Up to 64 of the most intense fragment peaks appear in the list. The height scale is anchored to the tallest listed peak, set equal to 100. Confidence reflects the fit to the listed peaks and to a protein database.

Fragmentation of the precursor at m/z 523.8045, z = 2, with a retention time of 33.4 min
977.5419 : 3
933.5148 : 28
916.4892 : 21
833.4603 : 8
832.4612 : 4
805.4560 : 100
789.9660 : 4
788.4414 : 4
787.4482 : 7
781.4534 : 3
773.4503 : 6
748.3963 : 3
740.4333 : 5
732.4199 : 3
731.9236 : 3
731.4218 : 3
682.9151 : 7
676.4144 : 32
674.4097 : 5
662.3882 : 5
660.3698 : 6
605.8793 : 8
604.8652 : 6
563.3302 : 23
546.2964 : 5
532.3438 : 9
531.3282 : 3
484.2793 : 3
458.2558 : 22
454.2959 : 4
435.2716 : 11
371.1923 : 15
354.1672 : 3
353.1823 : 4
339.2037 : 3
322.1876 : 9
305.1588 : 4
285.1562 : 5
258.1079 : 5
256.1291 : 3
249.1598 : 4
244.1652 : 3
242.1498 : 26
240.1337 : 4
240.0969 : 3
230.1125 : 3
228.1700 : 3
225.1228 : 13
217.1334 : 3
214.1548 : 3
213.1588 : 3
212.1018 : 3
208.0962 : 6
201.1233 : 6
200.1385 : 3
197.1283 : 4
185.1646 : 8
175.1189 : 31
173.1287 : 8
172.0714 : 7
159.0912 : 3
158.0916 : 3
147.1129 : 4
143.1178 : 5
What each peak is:
* 158.0916 = y1-NH3
* 175.1189 = y1
* 214.1548 = a2
* 225.1228 = b2-NH3
* 230.1125 = QE-CO internal
* 240.0969 = QE-H2O internal
* 242.1498 = b2
* 258.1079 = QE internal
* 305.1588 = y2-NH3
* 322.1876 = y2
* 353.1823 = b3-H2O
* 354.1672 = b3-NH3
* 371.1923 = b3
* 435.2716 = y3
* 458.2558 = y7-H2O²⁺
* 484.2793 = b4
* 563.3302 = y4
* 676.4144 = y5
* 787.4482 = y6-H2O
* 805.4560 = y6
* 916.4892 = y7-NH3
* 933.5148 = y7
Match: IQEIQLFR [99%]
Elemental formula: C48H79N13O13
Monoisotopic mass: 1045.5920 Da
Error: +2.3 ppm
Explained intensity: 66%
Cleavages seen: 7 of 7
Observed mass: 1045.594 Da

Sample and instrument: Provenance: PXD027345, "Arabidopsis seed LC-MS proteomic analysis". This one is from Arabidopsis thaliana. The sample: strain: Columbia-0; material: germinating seeds; genotype: wild type; extract: total protein, chloroform/methanol precipitation, tryptic digest. Protease for the digest: trypsin. Spectra were acquired by HCD fragmentation; the instrument was Q Exactive HF.